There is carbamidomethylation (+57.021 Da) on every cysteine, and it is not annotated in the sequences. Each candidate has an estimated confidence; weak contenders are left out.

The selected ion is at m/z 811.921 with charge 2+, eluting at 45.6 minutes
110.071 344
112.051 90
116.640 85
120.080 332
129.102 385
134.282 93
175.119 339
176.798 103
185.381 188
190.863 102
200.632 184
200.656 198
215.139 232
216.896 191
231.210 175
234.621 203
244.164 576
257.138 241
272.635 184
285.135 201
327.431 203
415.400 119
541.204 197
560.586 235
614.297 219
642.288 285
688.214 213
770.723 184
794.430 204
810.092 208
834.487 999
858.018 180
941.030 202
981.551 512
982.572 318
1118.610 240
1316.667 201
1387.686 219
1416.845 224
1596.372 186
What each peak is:
y7 834.487
y8 981.551
Imm-H 110.071
y1 175.119
Imm-F 120.080
b5 642.288
y9 1118.610
a2 215.139
a5 614.297
ID: ELDFHFPKFSISR
Certainty: good, 90%
Next best: none
Modified residues: none
Chemical formula: C77H111N19O20
Calculated mass: 1621.8253 Da
Share of listed intensity explained: 36%
Precursor neutral mass: 1621.827 Da
Residues whose order the peaks leave open: E1-F4, P7-S12

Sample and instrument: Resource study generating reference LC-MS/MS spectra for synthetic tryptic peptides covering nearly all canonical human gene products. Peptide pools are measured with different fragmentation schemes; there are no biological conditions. Experimental condition: run type: standard. Fragmented using HCD. Origin: chemical peptide synthesis.